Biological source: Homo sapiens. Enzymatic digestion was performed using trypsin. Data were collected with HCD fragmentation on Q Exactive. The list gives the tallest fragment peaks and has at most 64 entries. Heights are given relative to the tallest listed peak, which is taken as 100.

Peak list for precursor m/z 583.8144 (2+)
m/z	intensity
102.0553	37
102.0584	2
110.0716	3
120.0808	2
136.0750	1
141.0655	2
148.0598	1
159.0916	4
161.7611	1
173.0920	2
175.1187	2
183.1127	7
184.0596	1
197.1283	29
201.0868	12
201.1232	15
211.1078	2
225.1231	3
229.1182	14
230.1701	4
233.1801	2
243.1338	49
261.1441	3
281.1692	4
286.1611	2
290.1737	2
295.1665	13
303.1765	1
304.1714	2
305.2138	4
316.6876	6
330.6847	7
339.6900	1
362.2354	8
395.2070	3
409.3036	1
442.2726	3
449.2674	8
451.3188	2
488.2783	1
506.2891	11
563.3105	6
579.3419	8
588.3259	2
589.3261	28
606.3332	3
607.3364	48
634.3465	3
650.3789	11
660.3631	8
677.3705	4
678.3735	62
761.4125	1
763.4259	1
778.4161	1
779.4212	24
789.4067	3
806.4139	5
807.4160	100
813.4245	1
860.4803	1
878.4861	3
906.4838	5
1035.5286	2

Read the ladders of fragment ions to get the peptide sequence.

The precursor m/z of 583.8144 at charge 2+ translates to a neutral mass of 1165.614 Da.

For the b series, read from the N-terminus and start from a proton (1.007):
b1 362.2354: +361.2281 = G with the terminal +304.21
b2 449.2674: +87.0320 = S
b3 506.2891: +57.0217 = G
b4 607.3364: +101.0473 = T
b5 678.3735: +71.0371 = A
b6 807.4160: +129.0425 = E
b7 906.4838: +99.0678 = V
b8 1035.5286: +129.0448 = E
From: last b ion; to: whole peptide (MH+ - H2O); difference: 113.08 = L/I

This spectrum was matched to (+304.21)-GSGTAEVEL, which has a computed mass of 1165.615 Da. Caveat: nothing in these steps tells L from I.

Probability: 0.99
Ion assignments:
807.4160  b6
678.3735  b5
243.1338  y2-H2O
607.3364  b4
102.0553  immonium E
589.3261  b4-H2O
779.4212  a6
201.1232  EV-CO internal
229.1182  EV internal
201.0868  AE internal
506.2891  b3
650.3789  a5
579.3419  a4
362.2354  b1
660.3631  b5-H2O
449.2674  b2
906.4838  b7
305.2138  tag ion
261.1441  y2
878.4861  a7
789.4067  b6-H2O
211.1078  EV-H2O internal
173.0920  TA internal
1035.5286  b8
488.2783  b3-H2O